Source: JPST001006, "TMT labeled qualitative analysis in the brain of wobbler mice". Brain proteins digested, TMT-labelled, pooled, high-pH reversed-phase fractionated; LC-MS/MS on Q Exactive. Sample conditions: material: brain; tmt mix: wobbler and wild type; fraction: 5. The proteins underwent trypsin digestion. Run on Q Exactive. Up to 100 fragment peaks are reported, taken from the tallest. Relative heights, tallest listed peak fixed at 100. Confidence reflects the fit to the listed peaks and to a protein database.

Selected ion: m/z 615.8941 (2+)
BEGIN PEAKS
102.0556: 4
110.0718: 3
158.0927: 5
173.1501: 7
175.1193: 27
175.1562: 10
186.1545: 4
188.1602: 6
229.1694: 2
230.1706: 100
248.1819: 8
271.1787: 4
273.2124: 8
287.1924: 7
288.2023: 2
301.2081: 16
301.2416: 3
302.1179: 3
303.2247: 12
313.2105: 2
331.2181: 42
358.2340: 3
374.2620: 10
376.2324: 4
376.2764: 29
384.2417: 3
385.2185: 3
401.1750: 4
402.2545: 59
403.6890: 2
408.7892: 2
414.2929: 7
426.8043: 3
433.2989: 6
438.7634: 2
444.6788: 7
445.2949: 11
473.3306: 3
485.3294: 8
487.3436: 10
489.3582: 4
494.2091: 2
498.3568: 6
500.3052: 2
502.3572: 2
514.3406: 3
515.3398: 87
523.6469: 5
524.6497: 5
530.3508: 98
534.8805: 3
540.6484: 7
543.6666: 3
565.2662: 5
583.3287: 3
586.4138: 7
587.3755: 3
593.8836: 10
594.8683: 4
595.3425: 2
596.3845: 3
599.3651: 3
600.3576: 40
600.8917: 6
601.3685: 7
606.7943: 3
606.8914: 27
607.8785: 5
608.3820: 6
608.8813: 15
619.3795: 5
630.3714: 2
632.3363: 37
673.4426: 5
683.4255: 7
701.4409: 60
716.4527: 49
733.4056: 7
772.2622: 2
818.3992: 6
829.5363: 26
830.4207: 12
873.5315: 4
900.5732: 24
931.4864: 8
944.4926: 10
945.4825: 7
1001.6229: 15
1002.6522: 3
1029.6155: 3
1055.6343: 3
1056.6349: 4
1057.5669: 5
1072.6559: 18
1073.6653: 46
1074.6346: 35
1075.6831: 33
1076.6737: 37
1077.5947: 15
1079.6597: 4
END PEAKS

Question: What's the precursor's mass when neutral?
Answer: 1229.774 Da, calculated as (m/z − 1.00728) × 2.

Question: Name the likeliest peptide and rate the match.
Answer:
1. [TMT6plex]-TALVSPGK[TMT6plex] - 98%

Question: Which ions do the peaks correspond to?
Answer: cleaved tag at 230.1706, y3 at 530.3508, b3 at 515.3398, b5 at 701.4409, b2 at 402.2545, y5 at 716.4527, b1 at 331.2181, y4-NH3 at 600.3576, y1 at 376.2764, precursor-H2O++ at 606.8914, y6 at 829.5363, y7 at 900.5732, a1 at 303.2247, a3 at 487.3436, a2 at 374.2620, b5-H2O at 683.4255, y2 at 433.2989, a5 at 673.4426, b2-H2O at 384.2417
Likely interfering peptide: [TMT6plex]-ALADTENLR, 2+, precursor 616.34. Ions: y1 at 175.1193, y2 at 288.2023, b2 at 414.2929, b3 at 485.3294, y5 at 632.3363, y7 at 818.3992, y8 at 931.4864, b7 at 944.4926